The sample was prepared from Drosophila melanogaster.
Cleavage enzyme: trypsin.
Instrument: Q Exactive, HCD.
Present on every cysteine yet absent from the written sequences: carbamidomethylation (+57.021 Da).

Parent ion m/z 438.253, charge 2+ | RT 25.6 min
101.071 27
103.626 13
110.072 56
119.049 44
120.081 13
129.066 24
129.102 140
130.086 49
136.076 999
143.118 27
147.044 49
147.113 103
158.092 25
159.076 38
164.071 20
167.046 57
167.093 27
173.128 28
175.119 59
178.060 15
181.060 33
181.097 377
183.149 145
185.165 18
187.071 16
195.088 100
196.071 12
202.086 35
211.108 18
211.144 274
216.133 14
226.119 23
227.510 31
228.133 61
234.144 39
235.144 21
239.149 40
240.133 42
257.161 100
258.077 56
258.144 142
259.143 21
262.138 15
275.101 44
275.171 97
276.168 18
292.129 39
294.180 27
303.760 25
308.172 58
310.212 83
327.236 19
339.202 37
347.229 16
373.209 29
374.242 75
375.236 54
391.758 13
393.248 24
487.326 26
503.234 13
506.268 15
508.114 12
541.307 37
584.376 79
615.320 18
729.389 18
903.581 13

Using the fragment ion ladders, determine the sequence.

The precursor m/z of 438.253 at charge 2+ translates to a neutral mass of 874.491 Da.

y series, read from the C-terminus, beginning at water plus a proton (19.018):
y1 147.113: +128.095 = K
y2 275.171: +128.058 = Q
y3 374.242: +99.071 = V
y4 487.326: +113.084 = L/I
y5 584.376: +97.050 = P
Subtract the last y ion from the whole peptide (MH+): 291.12 = a gap consistent with Q + Y

The b ions, taken from the N-terminus, build up from a proton (1.007):
b2 292.129: +291.122 = a gap consistent with Q + Y
b? 729.389: +437.260 = a gap, left open
Delta (MH+ - H2O - last b): 128.10 = K

From these steps alone: (291.122 Da)PLVQK. L stands for leucine or isoleucine, which have the same mass.

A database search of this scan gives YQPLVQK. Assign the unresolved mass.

YQ accounts for the 291.122 gap (calc. 291.122).
Its calculated mass is 874.491 Da, and the precursor gives 874.491.

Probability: 98%
Labelled peaks: 147.11 y1, 275.17 y2, 374.24 y3, 487.33 y4, 584.38 y5, 292.13 b2, 729.39 b6, 129.10 y1-18, 130.09 y1-17, 257.16 y2-18, 258.14 y2-17, 275.10 b2-17, 310.21 int. PLV, 339.20 int. QPL, 101.07 immonium Q, 136.08 immonium Y